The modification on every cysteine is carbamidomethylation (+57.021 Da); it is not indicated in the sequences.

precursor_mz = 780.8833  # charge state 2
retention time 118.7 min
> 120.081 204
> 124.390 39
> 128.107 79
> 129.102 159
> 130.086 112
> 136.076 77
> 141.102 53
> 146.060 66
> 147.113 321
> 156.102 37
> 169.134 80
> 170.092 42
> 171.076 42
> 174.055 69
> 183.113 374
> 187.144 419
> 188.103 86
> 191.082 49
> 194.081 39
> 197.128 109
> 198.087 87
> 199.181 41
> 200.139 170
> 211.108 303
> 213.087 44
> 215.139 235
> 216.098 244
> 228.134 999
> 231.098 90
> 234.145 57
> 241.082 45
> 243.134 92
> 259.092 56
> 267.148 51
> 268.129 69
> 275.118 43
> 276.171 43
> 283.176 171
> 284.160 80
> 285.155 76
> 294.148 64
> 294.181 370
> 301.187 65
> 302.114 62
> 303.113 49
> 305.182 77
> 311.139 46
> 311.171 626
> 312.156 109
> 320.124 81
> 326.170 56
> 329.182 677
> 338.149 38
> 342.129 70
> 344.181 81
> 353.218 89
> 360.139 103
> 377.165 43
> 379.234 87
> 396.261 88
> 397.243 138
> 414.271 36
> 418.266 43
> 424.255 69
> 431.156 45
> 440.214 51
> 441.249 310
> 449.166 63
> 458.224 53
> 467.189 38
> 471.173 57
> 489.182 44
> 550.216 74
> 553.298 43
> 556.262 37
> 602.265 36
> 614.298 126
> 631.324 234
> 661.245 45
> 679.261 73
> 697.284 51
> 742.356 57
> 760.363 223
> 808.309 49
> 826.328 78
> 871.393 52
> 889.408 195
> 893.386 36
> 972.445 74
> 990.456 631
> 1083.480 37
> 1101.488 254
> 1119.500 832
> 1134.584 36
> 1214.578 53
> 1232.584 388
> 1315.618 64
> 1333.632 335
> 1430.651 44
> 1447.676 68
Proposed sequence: LNTLETEEW(+3.99)FFK (fairly confident, 90%)
Molecular formula: C73H105N15O23
Error: +0.8 ppm
Share of listed intensity explained: 78%
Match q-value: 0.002
Measured neutral mass: 1559.752 Da
Peak annotations: 120.081 = imm(F) | 129.102 = y1-H2O | 130.086 = y1-NH3 | 147.113 = y1 | 187.144 = int. TL-CO | 188.103 = int. NT-CO | 197.128 = int. TL-H2O | 198.087 = int. NT-H2O | 200.139 = a2 | 211.108 = b2-NH3 | 213.087 = int. ET-H2O | 215.139 = int. TL | 216.098 = int. NT | 228.134 = b2 | 231.098 = int. ET | 241.082 = int. EE-H2O | 243.134 = int. LE | 259.092 = int. EE | 276.171 = y2-H2O | 294.181 = y2 | 301.187 = a3 | 302.114 = int. EW(+3.99)-H2O | 311.171 = b3-H2O | 312.156 = b3-NH3 | 320.124 = int. EW(+3.99) | 326.170 = int. TLE-H2O | 329.182 = b3 | 338.149 = int. W(+3.99)F | 342.129 = int. ETE-H2O | 344.181 = int. TLE | 360.139 = int. ETE | 424.255 = b4-H2O | 431.156 = int. EEW(+3.99)-H2O | 441.249 = y3 | 449.166 = int. EEW(+3.99) | 458.224 = int. NTLE | 467.189 = int. EW(+3.99)F | 489.182 = int. ETEE | 550.216 = int. TEEW(+3.99) | 553.298 = b5-H2O | 614.298 = y4-NH3 | 631.324 = y4 | 742.356 = y5-H2O | 760.363 = y5 | 871.393 = y6-H2O | 889.408 = y6 | 972.445 = y7-H2O | 990.456 = y7 | 1101.488 = y8-H2O | 1119.500 = y8 | 1214.578 = y9-H2O | 1232.584 = y9 | 1315.618 = y10-H2O | 1333.632 = y10 | 1430.651 = y11-NH3 | 1447.676 = y11

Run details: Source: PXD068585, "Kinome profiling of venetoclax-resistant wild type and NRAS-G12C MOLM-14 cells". Source organism: Homo sapiens. The sample: strain: MOLM-14; material: cells; genotype: NRAS G12C; extract: multiplexed kinase inhibitor bead enrichment. The digest was prepared with trypsin. Instrument: Q Exactive HF (fragmentation by HCD).